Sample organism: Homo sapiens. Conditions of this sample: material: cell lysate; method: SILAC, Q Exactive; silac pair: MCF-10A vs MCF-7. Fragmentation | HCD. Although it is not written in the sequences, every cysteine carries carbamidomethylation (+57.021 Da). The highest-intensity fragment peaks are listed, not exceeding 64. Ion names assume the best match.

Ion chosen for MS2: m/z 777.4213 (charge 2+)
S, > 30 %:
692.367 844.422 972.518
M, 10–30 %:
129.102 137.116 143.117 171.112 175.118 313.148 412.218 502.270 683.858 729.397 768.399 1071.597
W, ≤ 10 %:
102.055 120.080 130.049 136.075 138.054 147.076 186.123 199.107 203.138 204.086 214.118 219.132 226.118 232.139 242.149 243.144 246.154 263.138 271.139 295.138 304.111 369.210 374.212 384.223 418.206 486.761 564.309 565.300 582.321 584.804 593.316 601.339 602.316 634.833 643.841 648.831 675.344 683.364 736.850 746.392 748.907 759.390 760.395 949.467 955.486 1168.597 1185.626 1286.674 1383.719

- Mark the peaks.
  - 175.118: y1 +R
- 246.154: y2 +A
- 374.212: y3 +Q
- 502.270: y4 +Q
- 601.339: y5 +V
- 729.397: y6 +Q
- 844.422: y7 +D
- 972.518: y8 +K
- 486.761: y8 2+
- 1185.626: y10 +NV
- 593.316: y10 2+
- 1286.674: y11 +T
- 643.841: y11 2+
- 1383.719: y12 +P
- 692.367: y12 2+
- 748.907: y13 2+ +L
- 171.112: b2 +GL
- 369.210: b4 +PT
- 582.321: b6 +NV
- 955.486: y8-NH3
- 1168.597: y10-NH3
- 584.804: y10-NH3 2+
- 634.833: y11-H2O 2+
- 683.364: y12-H2O 2+
- 683.858: y12-NH3 2+
- 564.309: b6-H2O
- 565.300: b6-NH3
- 143.117: a2
- 186.123: internal-NV-CO
- 199.107: internal-PT
- 214.118: internal-NV
- 295.138: internal-PTN-H2O
- 313.148: internal-PTN
- 412.218: internal-PTNV

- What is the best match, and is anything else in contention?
  GLPTNVKDQVQQAR
Confidence: 99%
Alternatives: none

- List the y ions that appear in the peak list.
  y1, y2, y3, y4, y5, y6, y7, y8, y10, y11, y12 and y13.

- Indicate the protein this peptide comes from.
  Perilipin-3 (PLIN3, O60664), residues 350 to 363.

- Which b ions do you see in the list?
  b2, b4 and b6.

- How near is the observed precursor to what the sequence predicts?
  That is an error of -2.6 ppm, since the calculated m/z is 777.4234.